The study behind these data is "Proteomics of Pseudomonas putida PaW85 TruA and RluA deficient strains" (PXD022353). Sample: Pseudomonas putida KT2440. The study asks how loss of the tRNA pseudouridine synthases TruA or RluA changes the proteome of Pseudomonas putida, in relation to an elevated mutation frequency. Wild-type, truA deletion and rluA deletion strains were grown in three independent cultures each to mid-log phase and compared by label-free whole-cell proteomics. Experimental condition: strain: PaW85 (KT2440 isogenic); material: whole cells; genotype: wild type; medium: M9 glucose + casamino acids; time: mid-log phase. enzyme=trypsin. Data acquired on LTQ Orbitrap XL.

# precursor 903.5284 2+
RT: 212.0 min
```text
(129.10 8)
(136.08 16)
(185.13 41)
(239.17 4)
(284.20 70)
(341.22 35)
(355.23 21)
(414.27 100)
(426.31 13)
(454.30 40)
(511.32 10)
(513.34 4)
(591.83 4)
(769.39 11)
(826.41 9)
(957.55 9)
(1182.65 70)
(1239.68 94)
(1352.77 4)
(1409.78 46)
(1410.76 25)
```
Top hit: LAVIGLGPGAAELMVPAVK
How sure: 0.99
Also possible: none
PTMs: none | Theoretical neutral mass: 1805.0485 Da | Bond coverage: 9 of 18 | Species: Pseudomonas putida | Neutral mass: 1805.042 Da | Stretches of unproven order: L1-A2, P8-A10, A11-M14, P16-K19
Marked peaks: y1-H2O (129.10); b2 (185.13); b3 (284.20); AVIG internal (341.22); y4 (414.27); a5 (426.31); b5 (454.30); y5 (513.34); y12++ (591.83); y9 (957.55); y12 (1182.65); y13 (1239.68); y14 (1352.77); y15 (1409.78)